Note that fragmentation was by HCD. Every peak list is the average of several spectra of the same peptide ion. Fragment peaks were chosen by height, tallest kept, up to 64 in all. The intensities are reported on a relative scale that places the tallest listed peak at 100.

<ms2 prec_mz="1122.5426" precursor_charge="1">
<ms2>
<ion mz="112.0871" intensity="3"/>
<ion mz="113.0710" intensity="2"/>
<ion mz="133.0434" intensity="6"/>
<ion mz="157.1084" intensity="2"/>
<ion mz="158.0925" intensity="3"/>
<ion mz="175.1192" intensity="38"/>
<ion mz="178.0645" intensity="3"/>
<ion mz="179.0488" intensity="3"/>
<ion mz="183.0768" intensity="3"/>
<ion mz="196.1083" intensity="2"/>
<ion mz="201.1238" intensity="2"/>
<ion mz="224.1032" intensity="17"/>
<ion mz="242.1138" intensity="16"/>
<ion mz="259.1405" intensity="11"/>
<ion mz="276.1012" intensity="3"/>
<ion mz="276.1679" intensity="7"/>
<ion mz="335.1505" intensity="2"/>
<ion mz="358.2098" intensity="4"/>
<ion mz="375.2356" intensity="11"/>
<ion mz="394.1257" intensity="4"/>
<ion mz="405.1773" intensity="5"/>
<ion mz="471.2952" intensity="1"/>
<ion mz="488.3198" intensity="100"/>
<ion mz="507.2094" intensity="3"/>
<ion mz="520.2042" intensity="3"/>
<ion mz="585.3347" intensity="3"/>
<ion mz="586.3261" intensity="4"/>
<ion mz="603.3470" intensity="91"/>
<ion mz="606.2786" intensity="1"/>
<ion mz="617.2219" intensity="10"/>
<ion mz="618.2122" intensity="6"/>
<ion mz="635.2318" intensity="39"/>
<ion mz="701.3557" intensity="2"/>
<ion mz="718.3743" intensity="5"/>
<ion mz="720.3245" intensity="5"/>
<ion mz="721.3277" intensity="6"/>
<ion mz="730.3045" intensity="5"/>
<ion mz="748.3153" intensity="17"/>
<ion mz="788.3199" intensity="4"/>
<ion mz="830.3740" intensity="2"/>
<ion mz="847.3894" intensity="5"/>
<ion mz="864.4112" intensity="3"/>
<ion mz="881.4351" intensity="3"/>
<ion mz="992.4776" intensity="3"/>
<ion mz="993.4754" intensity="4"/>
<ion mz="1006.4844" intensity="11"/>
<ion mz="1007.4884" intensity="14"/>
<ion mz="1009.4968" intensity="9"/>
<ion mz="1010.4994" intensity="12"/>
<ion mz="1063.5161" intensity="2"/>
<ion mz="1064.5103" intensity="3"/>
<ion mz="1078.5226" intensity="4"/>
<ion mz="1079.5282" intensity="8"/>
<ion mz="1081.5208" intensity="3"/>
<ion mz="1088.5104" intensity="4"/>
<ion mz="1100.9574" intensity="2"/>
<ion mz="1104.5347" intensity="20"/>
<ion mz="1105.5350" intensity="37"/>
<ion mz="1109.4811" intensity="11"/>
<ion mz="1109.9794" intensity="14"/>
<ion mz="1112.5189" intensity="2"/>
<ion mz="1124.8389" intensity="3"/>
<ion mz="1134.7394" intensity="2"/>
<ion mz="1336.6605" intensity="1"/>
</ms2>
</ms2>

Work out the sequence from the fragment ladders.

Precursor record: m/z 1122.5426 | charge 1+ | neutral mass 1121.535 Da.

Beginning at water plus a proton (19.018), read the y ions from the C-terminus:
y1 175.1192: +156.1014 = R
y2 276.1679: +101.0487 = T
y3 375.2356: +99.0677 = V
y4 488.3198: +113.0842 = L/I
y5 603.3470: +115.0272 = D
y6 718.3743: +115.0273 = D
y7 881.4351: +163.0608 = Y
y8 1009.4968: +128.0617 = Q
What remains between the final y ion and the whole peptide (MH+)? 113.05 = A with the terminal +42.01

b-ion ladder, read starting at the N-terminus, from a single proton (1.007):
b ion 242.1138: +241.1065 = unidentified residues
b ion 405.1773: +163.0635 = Y
b ion 520.2042: +115.0269 = D
b ion 635.2318: +115.0276 = D
b ion 748.3153: +113.0835 = L/I
b ion 847.3894: +99.0741 = V
From the end of the b ladder to the whole peptide (MH+, less water): 257.14 = a gap consistent with E + K, or R + T

The matched peptide reads [+42.0106]-AQYDDIVTR and has a calculated mass of 1121.535 Da. Telling L from I takes more than these masses.

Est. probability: 99%
Fragment annotation:
imm(R-17): 112.0871
y1-18: 157.1084
y1: 175.1192
int VT: 201.1238
b2: 242.1138
y2: 276.1679
y3: 375.2356
int YDD: 394.1257
b3: 405.1773
y4-17: 471.2952
y4: 488.3198
int YDDI: 507.2094
b4: 520.2042
y5-18: 585.3347
y5-17: 586.3261
y5: 603.3470
b5-18: 617.2219
b5: 635.2318
y6: 718.3743
a6: 720.3245
b6-18: 730.3045
b6: 748.3153
b7: 847.3894
y7-17: 864.4112
y7: 881.4351
y8-17: 992.4776
y8: 1009.4968
y8 isotope: 1010.4994
prec-18: 1104.5347